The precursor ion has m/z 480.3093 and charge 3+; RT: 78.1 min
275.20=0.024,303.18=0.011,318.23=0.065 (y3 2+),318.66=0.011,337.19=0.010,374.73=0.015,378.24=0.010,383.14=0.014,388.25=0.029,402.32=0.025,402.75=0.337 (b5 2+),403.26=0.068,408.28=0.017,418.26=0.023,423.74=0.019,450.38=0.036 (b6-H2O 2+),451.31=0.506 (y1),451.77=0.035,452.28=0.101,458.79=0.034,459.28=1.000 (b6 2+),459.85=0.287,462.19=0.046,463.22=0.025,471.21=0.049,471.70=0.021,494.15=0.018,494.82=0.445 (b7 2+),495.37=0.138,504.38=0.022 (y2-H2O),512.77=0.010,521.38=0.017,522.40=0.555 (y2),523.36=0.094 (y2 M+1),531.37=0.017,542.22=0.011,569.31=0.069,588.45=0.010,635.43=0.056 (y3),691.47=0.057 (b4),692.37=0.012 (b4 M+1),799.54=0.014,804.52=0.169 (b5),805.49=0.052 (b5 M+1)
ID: [TMTpro]-AVSELLAK[TMTpro] (98%)
Modifications: a TMTpro tag on the N-terminus and a TMTpro tag on K8
Elemental formula: C53[13C]14H117N11[15N]4O18
Precursor mass error: +0.6 ppm
Protein's organism: Streptomyces formicae
Residues the ladder does not order: A1-E4

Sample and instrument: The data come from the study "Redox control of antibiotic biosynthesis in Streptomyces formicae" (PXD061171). Sample from Streptomyces formicae. Conditions of this sample: material: whole-cell biomass; medium: SFM agar; time: 5 days growth. The proteins were cleaved with trypsin. Measured on Orbitrap Eclipse (CID). Fragment m/z values are accurate only to about 0.5.